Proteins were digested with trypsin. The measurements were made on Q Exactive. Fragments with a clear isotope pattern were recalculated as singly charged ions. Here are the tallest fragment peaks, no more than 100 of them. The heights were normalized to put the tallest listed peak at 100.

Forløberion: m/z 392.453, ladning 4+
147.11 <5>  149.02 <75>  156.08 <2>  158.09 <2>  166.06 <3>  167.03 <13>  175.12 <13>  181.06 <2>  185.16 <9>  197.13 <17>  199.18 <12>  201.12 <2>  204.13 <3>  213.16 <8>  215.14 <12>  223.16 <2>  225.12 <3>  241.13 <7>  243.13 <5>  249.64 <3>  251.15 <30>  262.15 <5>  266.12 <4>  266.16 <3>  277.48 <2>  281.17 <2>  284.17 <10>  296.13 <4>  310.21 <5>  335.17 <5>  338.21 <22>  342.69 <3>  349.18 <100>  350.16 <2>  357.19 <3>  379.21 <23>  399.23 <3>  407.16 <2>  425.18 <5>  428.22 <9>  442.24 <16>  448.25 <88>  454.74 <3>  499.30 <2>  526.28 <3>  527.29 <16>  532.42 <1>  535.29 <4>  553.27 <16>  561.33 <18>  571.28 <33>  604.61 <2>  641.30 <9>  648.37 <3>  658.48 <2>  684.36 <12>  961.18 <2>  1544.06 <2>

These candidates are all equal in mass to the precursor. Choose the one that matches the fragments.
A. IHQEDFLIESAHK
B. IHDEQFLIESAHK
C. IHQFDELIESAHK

Chosen: C (IHQFDELIESAHK).

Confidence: firm, 99%
Labelled peaks: 147.11: y1+; 223.16: a2+; 251.15: b2+; 266.16: y2-H2O+; 284.17: y2+; 296.13: internal SAH; 342.69: y6++; 379.21: b3+; 399.23: y7++; 425.18: internal ESAH; 442.24: y4+; 454.74: y8-H2O++; 526.28: b4+; 553.27: y5-H2O+; 571.28: y5+; 641.30: b5+; 684.36: y6+